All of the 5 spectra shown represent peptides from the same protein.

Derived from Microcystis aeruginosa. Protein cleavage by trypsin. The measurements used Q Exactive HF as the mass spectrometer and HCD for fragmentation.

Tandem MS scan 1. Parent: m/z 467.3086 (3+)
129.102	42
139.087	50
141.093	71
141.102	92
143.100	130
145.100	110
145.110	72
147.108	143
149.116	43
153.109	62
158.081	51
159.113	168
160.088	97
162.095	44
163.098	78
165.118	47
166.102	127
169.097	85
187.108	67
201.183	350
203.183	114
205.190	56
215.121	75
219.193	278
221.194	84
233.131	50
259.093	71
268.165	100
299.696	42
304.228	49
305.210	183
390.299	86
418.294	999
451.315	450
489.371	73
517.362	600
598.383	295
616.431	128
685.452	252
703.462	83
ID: [+304.2054]-LVVSVFK[+304.2054]
Probability: 0.99
Explained peaks: VS-CO internal at 159.11 | VS-H2O internal at 169.10 | VS internal at 187.11 | y(2)++ at 299.70 | whole tag at 305.21 | a(1) at 390.30 | b(1) at 418.29 | y(1) at 451.32 | a(2) at 489.37 | b(2) at 517.36 | y(2) at 598.38 | b(3) at 616.43 | b(4)-H2O at 685.45 | b(4) at 703.46

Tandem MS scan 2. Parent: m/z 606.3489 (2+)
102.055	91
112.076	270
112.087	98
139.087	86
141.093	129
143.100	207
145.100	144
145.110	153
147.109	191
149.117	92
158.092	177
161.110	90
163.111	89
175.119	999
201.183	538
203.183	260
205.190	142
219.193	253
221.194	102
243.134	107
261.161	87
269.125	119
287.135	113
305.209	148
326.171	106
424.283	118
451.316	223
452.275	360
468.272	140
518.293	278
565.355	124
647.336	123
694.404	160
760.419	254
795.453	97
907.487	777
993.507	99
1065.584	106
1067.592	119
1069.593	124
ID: [+304.2054]-FLETLER
Probability: 0.99
Explained peaks: Imm-E at 102.06 | Imm-R-NH3 at 112.09 | y(1)-NH3 at 158.09 | y(1) at 175.12 | y(2)-NH3 at 287.14 | whole tag at 305.21 | a(1) at 424.28 | b(1) at 452.28 | y(4) at 518.29 | y(5) at 647.34 | b(3) at 694.40 | y(6) at 760.42 | b(4) at 795.45

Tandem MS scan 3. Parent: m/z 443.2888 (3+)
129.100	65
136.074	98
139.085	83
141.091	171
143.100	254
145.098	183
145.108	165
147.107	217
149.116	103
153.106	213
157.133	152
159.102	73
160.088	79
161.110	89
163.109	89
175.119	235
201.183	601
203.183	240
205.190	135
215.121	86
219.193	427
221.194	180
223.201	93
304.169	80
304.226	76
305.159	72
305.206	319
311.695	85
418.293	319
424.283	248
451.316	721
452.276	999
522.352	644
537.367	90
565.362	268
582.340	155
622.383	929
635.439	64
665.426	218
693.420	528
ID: [+304.2054]-FIGAIAK[+304.2054]
Probability: 0.99
Explained peaks: a(1) at 424.28 | y(1) at 451.32 | b(1) at 452.28 | y(2) at 522.35 | a(2) at 537.37 | b(2) at 565.36 | b(3) at 622.38 | y(3) at 635.44 | a(4) at 665.43 | b(4) at 693.42

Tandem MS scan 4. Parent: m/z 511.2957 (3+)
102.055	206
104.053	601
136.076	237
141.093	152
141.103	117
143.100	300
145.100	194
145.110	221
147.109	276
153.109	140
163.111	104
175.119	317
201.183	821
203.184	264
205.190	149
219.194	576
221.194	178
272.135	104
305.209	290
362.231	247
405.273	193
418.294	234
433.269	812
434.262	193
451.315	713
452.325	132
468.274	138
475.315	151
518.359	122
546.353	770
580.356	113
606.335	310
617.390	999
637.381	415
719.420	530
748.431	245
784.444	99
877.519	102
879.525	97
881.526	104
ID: [+304.2054]-GAIAMFGEK[+304.2054]
Probability: 0.99
Explained peaks: Imm-E at 102.06 | Imm-M at 104.05 | whole tag at 305.21 | b(1) at 362.23 | a(2) at 405.27 | b(2) at 433.27 | y(1) at 451.32 | a(3) at 518.36 | b(3) at 546.35 | y(2) at 580.36 | b(4) at 617.39 | y(3) at 637.38 | b(5) at 748.43 | y(4) at 784.44

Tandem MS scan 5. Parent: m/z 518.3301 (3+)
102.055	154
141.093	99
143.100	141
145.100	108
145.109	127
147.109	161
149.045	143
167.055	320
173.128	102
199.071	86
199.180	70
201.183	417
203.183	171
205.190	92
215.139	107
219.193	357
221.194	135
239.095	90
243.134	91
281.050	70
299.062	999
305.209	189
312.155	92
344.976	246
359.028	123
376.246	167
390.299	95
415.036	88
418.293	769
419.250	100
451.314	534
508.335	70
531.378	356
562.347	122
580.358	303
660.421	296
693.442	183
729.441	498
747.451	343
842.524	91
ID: [+304.2054]-LLESILEK[+304.2054]
Probability: 0.99
Explained peaks: Imm-E at 102.06 | LE-CO internal at 215.14 | LE internal at 243.13 | whole tag at 305.21 | a(1) at 390.30 | b(1) at 418.29 | y(1) at 451.31 | b(2) at 531.38 | y(2)-H2O at 562.35 | y(2) at 580.36 | b(3) at 660.42 | y(3) at 693.44 | b(4)-H2O at 729.44 | b(4) at 747.45 | b(5)-H2O at 842.52

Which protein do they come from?
Alanine--tRNA ligase (alaS, B0JI84).

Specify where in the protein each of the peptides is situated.
LVVSVFK (123-129), FLETLER (358-364), LLESILEK (368-375), GAIAMFGEK (635-643), FIGAIAK (829-835).

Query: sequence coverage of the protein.
4%, that is 38 of 874 residues.